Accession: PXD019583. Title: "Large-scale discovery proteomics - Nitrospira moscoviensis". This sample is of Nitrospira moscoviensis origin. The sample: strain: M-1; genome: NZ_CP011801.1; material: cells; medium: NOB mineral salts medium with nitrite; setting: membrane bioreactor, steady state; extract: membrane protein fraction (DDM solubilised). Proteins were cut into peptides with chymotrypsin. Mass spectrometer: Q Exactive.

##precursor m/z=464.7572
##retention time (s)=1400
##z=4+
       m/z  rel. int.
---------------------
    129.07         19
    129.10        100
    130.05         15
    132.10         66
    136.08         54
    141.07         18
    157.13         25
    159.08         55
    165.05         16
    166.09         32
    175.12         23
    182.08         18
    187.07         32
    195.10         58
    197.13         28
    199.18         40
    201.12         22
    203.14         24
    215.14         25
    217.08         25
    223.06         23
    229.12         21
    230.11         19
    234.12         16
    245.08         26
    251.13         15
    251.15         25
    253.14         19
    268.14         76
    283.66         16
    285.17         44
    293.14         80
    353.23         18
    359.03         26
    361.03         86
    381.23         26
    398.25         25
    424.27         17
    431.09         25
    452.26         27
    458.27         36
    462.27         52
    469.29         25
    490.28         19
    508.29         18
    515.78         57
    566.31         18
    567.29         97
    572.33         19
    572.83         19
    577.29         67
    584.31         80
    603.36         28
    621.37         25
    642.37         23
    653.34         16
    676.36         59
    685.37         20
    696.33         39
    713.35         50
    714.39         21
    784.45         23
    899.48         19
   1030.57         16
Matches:
- QRLADELDAARKQTGAL (99%)
Modified residues: none | Formula: C77H134N26O27 | Theoretical neutral mass: 1854.9912 Da | Matched intensity: 37% | Bond coverage: 9 of 16 | Organism: Nitrospira moscoviensis | Observed mass: 1855.000 Da | Order not shown by the fragments: Q1-R2, A9-G15
Fragment ions: y1 at 132.10, y2 at 203.14, int(TGA) at 230.11, b2-NH3 at 268.14, b5-H2O²⁺ at 283.66, b2 at 285.17, b3-NH3 at 381.23, b3 at 398.25, b4-NH3 at 452.26, y9²⁺ at 458.27, b4 at 469.29, y10²⁺ at 515.78, b5-H2O at 566.31, b5-NH3 at 567.29, y11²⁺ at 572.33, y11²⁺ iso1 at 572.83, b5 at 584.31, y13-H2O²⁺ at 685.37, b6-NH3 at 696.33, b6 at 713.35, y10 at 1030.57